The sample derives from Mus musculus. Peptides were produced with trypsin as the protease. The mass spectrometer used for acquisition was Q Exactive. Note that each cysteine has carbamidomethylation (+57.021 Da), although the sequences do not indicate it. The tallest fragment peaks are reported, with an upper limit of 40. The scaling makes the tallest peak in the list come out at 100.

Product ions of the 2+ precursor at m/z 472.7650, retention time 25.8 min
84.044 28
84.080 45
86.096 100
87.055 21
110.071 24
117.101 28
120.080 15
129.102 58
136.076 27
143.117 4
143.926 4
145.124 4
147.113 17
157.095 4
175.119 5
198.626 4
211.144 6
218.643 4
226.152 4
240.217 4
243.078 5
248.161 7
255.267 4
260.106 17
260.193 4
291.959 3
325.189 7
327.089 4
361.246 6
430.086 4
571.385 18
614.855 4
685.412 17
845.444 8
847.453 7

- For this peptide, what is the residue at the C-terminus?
  Lysine, i.e. K.

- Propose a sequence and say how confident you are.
  VCNPIITK
Match confidence: 0.99
Lower-ranked matches: none

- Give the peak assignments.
  84.080 immonium K-17; 86.096 immonium L/I; 87.055 immonium N; 129.102 y1-18; 147.113 y1; 248.161 y2; 260.106 b2; 325.189 int(NPI); 361.246 y3; 571.385 y5; 685.412 y6; 845.444 y7

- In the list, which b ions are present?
  b2.

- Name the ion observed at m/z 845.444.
  The peak at m/z 845.444 is the ion y7, which here means the last 7 residues (CNPIITK), charge 1+.